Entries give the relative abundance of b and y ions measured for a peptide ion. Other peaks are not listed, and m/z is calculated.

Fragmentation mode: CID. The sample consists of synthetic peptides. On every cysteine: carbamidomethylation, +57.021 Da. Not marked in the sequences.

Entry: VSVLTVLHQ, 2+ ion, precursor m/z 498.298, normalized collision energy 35
- 147.08 / 8 "y1"
- 187.11 / 13 "b2"
- 248.65 / 3 "y4(2+)"
- 284.14 / 38 "y2"
- 286.18 / 17 "b3"
- 355.71 / 2 "y6(2+)"
- 397.22 / 53 "y3"
- 399.26 / 38 "b4"
- 405.25 / 17 "y7(2+)"
- 425.26 / 8 "b8(2+)"
- 448.76 / 5 "y8(2+)"
- 597.34 / 100 "y5"
- 599.38 / 21 "b6"
- 710.42 / 76 "y6"
- 712.46 / 14 "b7"
- 809.49 / 45 "y7"
- 849.52 / 54 "b8"
- 896.52 / 11 "y8"

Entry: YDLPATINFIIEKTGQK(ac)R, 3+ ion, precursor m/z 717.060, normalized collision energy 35
- 279.10 / 5 "b2"
- 392.18 / 6 "b3"
- 688.39 / 4 "y11(2+)"
- 744.93 / 3 "y12(2+)"
- 795.45 / 5 "y13(2+)"
- 830.97 / 11 "y14(2+)"
- 879.50 / 100 "y15(2+)"
- 936.04 / 12 "y16(2+)"
- 993.55 / 3 "y17(2+)"

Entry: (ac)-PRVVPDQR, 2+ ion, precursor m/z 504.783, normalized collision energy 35
- 175.12 / 1 "y1"
- 303.18 / 81 "y2"
- 494.31 / 3 "b4"
- 515.26 / 2 "y4"
- 706.39 / 100 "b6"
- 713.39 / 1 "y6"
- 834.45 / 1 "b7"

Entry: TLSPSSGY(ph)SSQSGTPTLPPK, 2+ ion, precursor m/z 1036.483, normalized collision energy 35
- 341.22 / 19 "y3"
- 454.30 / 2 "y4"
- 556.80 / 1 "y11(2+)"
- 630.31 / 2 "b7"
- 652.40 / 18 "y6"
- 750.34 / 1 "y14(2+)"
- 753.45 / 5 "y7"
- 793.86 / 2 "y15(2+)"
- 810.47 / 6 "y8"
- 837.37 / 4 "y16(2+)"
- 873.34 / 3 "b8"
- 885.90 / 100 "y17(2+)"
- 897.50 / 15 "y9"
- 929.42 / 47 "y18(2+)"
- 960.37 / 3 "b9"
- 1112.59 / 6 "y11"
- 1175.46 / 2 "b11"
- 1199.63 / 13 "y12"
- 1262.49 / 3 "b12"
- 1420.56 / 7 "b14"
- 1442.66 / 7 "y13"
- 1499.68 / 9 "y14"
- 1517.62 / 5 "b15"
- 1586.71 / 6 "y15"
- 1673.74 / 4 "y16"
- 1731.75 / 13 "b17"
- 1770.79 / 2 "y17"

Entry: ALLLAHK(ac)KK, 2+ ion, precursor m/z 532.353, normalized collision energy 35
- 185.13 / 24 "b2"
- 275.21 / 5 "y2"
- 291.69 / 3 "y4(2+)"
- 298.21 / 44 "b3"
- 327.21 / 5 "y5(2+)"
- 383.75 / 28 "y6(2+)"
- 411.30 / 9 "b4"
- 440.29 / 100 "y7(2+)"
- 445.31 / 21 "y3"
- 459.30 / 6 "b8(2+)"
- 482.33 / 8 "b5"
- 496.83 / 15 "y8(2+)"
- 582.37 / 53 "y4"
- 619.39 / 12 "b6"
- 653.41 / 89 "y5"
- 766.49 / 51 "y6"
- 789.50 / 20 "b7"
- 879.58 / 23 "y7"
- 917.59 / 46 "b8"

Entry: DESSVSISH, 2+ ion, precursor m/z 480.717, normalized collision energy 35
- 156.08 / 2 "y1"
- 243.11 / 7 "y2"
- 245.08 / 55 "b2"
- 332.11 / 16 "b3"
- 356.19 / 11 "y3"
- 358.68 / 2 "y7(2+)"
- 419.14 / 6 "b4"
- 443.22 / 64 "y4"
- 518.21 / 16 "b5"
- 542.29 / 22 "y5"
- 605.24 / 3 "b6"
- 629.33 / 25 "y6"
- 716.36 / 100 "y7"
- 718.33 / 2 "b7"
- 805.36 / 1 "b8"

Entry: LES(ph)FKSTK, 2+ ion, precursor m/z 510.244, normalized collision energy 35
- 147.11 / 3 "y1"
- 243.13 / 74 "b2"
- 248.16 / 9 "y2"
- 305.68 / 2 "y5(2+)"
- 335.19 / 52 "y3"
- 389.18 / 45 "y6(2+)"
- 410.13 / 29 "b3"
- 437.19 / 2 "b7(2+)"
- 463.29 / 32 "y4"
- 557.20 / 2 "b4"
- 610.36 / 64 "y5"
- 685.30 / 12 "b5"
- 772.33 / 6 "b6"
- 777.35 / 100 "y6"
- 873.38 / 11 "b7"
- 906.40 / 8 "y7"

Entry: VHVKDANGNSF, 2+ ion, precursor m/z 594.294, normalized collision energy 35
- 237.13 / 78 "b2"
- 253.12 / 16 "y2"
- 336.20 / 46 "b3"
- 367.16 / 2 "y3"
- 424.18 / 2 "y4"
- 426.70 / 1 "y8(2+)"
- 464.30 / 5 "b4"
- 468.24 / 20 "b9(2+)"
- 476.23 / 2 "y9(2+)"
- 511.75 / 56 "b10(2+)"
- 538.23 / 11 "y5"
- 544.76 / 64 "y10(2+)"
- 579.32 / 11 "b5"
- 609.26 / 4 "y6"
- 650.36 / 18 "b6"
- 724.29 / 6 "y7"
- 764.40 / 20 "b7"
- 821.43 / 7 "b8"
- 852.38 / 44 "y8"
- 935.47 / 21 "b9"
- 951.45 / 100 "y9"
- 1022.50 / 2 "b10"

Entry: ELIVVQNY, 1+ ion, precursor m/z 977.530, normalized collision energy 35
- 296.12 / 10 "y2"
- 356.22 / 18 "b3"
- 424.18 / 67 "y3"
- 455.29 / 49 "b4"
- 523.25 / 73 "y4"
- 554.35 / 86 "b5"
- 622.32 / 53 "y5"
- 682.41 / 84 "b6"
- 735.40 / 31 "y6"
- 796.46 / 100 "b7"
- 848.49 / 2 "y7"

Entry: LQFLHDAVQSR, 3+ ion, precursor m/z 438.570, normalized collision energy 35
- 131.58 / 1 "y2(2+)"
- 242.15 / 13 "b2"
- 262.15 / 2 "y2"
- 320.18 / 2 "b5(2+)"
- 377.70 / 2 "b6(2+)"
- 389.22 / 2 "b3"
- 390.21 / 7 "y3"
- 406.70 / 7 "y7(2+)"
- 413.22 / 2 "b7(2+)"
- 463.25 / 7 "y8(2+)"
- 489.28 / 3 "y4"
- 536.78 / 100 "y9(2+)"
- 560.32 / 2 "y5"
- 600.81 / 13 "y10(2+)"
- 675.34 / 3 "y6"

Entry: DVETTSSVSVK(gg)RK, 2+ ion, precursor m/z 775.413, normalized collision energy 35
- 303.21 / 7 "y2"
- 344.15 / 6 "b3"
- 445.19 / 7 "b4"
- 459.28 / 2 "y7(2+)"
- 545.35 / 26 "y3"
- 546.24 / 7 "b5"
- 553.32 / 17 "y9(2+)"
- 603.84 / 79 "y10(2+)"
- 633.27 / 2 "b6"
- 644.42 / 18 "y4"
- 668.36 / 60 "y11(2+)"
- 702.36 / 16 "b12(2+)"
- 717.90 / 100 "y12(2+)"
- 720.30 / 2 "b7"
- 731.45 / 80 "y5"
- 819.37 / 2 "b8"
- 830.52 / 31 "y6"
- 906.41 / 1 "b9"
- 917.55 / 36 "y7"
- 1004.58 / 45 "y8"
- 1005.47 / 16 "b10"
- 1105.63 / 25 "y9"
- 1206.68 / 15 "y10"
- 1247.61 / 1 "b11"
- 1335.72 / 5 "y11"
- 1403.71 / 3 "b12"

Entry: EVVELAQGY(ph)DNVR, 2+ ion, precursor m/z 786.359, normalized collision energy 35
- 229.12 / 3 "b2"
- 274.19 / 2 "y2"
- 328.19 / 2 "b3"
- 388.23 / 3 "y3"
- 402.16 / 1 "y6(2+)"
- 457.23 / 8 "b4"
- 466.19 / 2 "y7(2+)"
- 501.71 / 3 "y8(2+)"
- 503.26 / 100 "y4"
- 558.25 / 4 "y9(2+)"
- 570.31 / 19 "b5"
- 622.77 / 16 "y10(2+)"
- 641.35 / 25 "b6"
- 672.30 / 26 "y11(2+)"
- 721.84 / 6 "y12(2+)"
- 746.29 / 16 "y5"
- 769.41 / 66 "b7"
- 803.31 / 72 "y6"
- 826.43 / 6 "b8"
- 931.37 / 6 "y7"
- 1002.40 / 44 "y8"
- 1069.46 / 7 "b9"
- 1115.49 / 15 "y9"
- 1184.49 / 3 "b10"
- 1244.53 / 5 "y10"
- 1298.53 / 2 "b11"
- 1343.60 / 1 "y11"
- 1397.60 / 7 "b12"

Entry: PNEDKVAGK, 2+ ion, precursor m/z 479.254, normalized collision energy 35
- 147.11 / 7 "y1"
- 204.13 / 24 "y2"
- 212.10 / 61 "b2"
- 275.17 / 39 "y3"
- 309.18 / 1 "y6(2+)"
- 341.15 / 31 "b3"
- 342.17 / 4 "b6(2+)"
- 374.24 / 30 "y4"
- 377.69 / 3 "b7(2+)"
- 406.20 / 8 "b8(2+)"
- 430.73 / 85 "y8(2+)"
- 456.17 / 51 "b4"
- 502.33 / 53 "y5"
- 584.27 / 19 "b5"
- 617.36 / 62 "y6"
- 683.34 / 25 "b6"
- 746.40 / 100 "y7"
- 754.37 / 35 "b7"
- 811.39 / 24 "b8"
- 860.45 / 63 "y8"